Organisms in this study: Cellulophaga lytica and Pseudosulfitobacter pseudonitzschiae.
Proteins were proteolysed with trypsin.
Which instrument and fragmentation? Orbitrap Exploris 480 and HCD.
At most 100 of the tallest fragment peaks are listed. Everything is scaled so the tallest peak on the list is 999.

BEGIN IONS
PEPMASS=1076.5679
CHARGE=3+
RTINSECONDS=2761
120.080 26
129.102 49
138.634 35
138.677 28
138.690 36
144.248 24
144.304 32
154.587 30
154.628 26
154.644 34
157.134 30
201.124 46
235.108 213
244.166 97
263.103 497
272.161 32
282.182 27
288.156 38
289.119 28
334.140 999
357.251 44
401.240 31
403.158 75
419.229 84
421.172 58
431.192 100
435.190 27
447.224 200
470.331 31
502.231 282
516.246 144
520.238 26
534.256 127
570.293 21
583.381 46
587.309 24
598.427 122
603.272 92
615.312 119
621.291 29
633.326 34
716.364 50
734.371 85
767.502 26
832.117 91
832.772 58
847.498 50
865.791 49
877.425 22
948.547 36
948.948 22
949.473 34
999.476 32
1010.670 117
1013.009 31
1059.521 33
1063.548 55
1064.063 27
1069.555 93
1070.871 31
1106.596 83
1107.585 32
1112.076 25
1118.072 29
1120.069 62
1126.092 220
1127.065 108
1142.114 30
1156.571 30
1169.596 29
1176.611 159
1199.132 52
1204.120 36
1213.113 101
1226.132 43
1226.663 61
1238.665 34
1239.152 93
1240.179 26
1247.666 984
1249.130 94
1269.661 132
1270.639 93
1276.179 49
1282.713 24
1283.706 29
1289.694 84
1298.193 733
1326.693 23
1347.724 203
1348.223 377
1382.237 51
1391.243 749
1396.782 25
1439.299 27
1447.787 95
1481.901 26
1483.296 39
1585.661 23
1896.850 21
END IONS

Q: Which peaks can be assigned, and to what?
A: 244.166 [y2 +PK], 357.251 [y3 +L], 470.331 [y4 +L], 598.427 [y5 +K], 1010.670 [y9], 1481.901 [y13], 847.498 [y15(2+) +PD], 1106.596 [y20(2+)], 1142.114 [y21(2+) +A], 1199.132 [y22(2+) +N], 1247.666 [y23(2+) +P], 1298.193 [y24(2+) +T], 1347.724 [y25(2+) +V], 1391.243 [y26(2+) +S], 1447.787 [y27(2+) +I], 1483.296 [y28(2+) +A], 263.103 [b2 +DF], 334.140 [b3 +A], 447.224 [b4 +I], 534.256 [b5 +S], 633.326 [b6 +V], 734.371 [b7 +T], 129.102 [y1-18], 1238.665 [y23-18(2+)], 1239.152 [y23-17(2+)], 1382.237 [y26-18(2+)], 516.246 [b5-18], 615.312 [b6-18], 716.364 [b7-18], 999.476 [b10-17], 1249.130 [b24-18(2+)], 235.108 [a2], 419.229 [a4], 201.124 [internal-IS], 272.161 [internal-AIS], 288.156 [internal-SVT], 401.240 [internal-ISVT], 120.080 [immonium F], 1348.223 [y25(2+) iso1]

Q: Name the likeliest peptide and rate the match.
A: DFAISVTPNASTESNPDRVTDAILDKLLPK
Probability: 0.99

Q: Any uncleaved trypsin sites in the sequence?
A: 2 altogether: after R18 and K26.